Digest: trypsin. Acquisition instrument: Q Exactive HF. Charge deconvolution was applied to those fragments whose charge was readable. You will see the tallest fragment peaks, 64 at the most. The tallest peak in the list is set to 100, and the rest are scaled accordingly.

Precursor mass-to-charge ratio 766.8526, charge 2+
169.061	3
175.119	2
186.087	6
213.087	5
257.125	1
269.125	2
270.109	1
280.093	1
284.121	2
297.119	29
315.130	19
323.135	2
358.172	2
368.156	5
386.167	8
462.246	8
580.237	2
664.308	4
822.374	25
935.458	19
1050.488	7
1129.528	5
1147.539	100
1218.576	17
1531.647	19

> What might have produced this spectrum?
EGQAPDLGTSDWTR, probability 99%

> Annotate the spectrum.
175.119 -> y1, 462.246 -> y3, 664.308 -> y5, 822.374 -> y7, 935.458 -> y8, 1050.488 -> y9, 1147.539 -> y10, 1218.576 -> y11, 315.130 -> b3, 386.167 -> b4, 1129.528 -> y10-H2O, 169.061 -> b2-H2O, 297.119 -> b3-H2O, 368.156 -> b4-H2O, 580.237 -> b6-H2O, 358.172 -> a4, 186.087 -> internal-GQ, 213.087 -> internal-PD, 257.125 -> internal-GQA

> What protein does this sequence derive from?
Microtubule-associated protein tau (Mapt, P10637), residues 117 to 130.

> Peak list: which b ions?
b3 and b4.

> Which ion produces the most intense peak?
m/z 1147.539 is y10: the last 10 residues (PDLGTSDWTR), charge 1+.